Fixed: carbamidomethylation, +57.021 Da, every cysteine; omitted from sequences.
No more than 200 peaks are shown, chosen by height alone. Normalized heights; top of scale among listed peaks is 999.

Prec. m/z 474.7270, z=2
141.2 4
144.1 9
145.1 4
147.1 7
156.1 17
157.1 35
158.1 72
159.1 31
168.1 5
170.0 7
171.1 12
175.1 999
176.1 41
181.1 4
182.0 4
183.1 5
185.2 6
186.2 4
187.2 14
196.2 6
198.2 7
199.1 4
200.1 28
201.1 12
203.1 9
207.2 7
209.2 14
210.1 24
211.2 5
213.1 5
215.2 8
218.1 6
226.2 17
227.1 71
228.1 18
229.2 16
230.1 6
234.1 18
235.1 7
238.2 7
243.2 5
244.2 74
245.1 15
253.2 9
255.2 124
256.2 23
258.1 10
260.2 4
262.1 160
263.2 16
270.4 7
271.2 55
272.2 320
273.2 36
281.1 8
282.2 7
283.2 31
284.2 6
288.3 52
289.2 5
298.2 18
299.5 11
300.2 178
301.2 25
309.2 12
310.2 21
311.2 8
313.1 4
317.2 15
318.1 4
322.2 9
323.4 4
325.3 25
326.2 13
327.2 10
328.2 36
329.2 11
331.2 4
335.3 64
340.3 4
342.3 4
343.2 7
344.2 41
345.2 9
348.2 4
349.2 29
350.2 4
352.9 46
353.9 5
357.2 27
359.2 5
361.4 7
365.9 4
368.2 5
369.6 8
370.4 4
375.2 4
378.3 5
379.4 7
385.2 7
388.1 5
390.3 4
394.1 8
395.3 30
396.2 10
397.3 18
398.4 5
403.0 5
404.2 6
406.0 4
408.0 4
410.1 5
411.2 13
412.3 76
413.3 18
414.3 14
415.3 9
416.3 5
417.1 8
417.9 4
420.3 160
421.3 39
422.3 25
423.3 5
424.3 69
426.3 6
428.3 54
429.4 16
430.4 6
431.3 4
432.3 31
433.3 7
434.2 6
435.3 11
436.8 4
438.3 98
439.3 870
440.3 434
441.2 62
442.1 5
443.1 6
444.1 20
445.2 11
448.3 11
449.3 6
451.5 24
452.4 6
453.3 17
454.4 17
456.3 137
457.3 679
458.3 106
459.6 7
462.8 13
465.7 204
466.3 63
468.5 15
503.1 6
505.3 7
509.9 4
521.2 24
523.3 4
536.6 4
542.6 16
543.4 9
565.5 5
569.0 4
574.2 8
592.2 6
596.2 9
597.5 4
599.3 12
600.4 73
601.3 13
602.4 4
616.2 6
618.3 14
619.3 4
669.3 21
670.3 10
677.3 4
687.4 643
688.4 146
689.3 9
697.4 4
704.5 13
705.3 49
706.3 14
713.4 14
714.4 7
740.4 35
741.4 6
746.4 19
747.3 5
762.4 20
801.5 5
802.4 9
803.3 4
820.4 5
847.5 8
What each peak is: y3 +LPK at 357.2; y4 +A at 428.3; y5^2 +D at 272.2; y6 +G at 600.4; y7 +S at 687.4; b2 +TC at 262.1; b3 +S at 349.2; b5 +GD at 521.2; b7 +AL at 705.3; y2-NH3 at 227.1; y7-H2O at 669.3; prec-H2O^2 at 465.7; b3 iso1 at 350.2; y4 iso1 at 429.4; y6 iso1 at 601.3; y7-H2O iso1 at 670.3; y7 iso1 at 688.4; b7 iso1 at 706.3
Interpretation: TCSGDALPK
Probability: 0.99
Formula: C38H65N11O15S
Matched intensity: 23%
Cleavages seen: 6 of 8
Neutral mass: 947.439 Da

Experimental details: The origin of the sample is Homo sapiens. Sample conditions: method: Orbitrap Fusion Lumos, trypsin digest, CID. The protease here was trypsin. The data were collected using CID fragmentation. The fragment scans are low resolution (about ±0.5 m/z).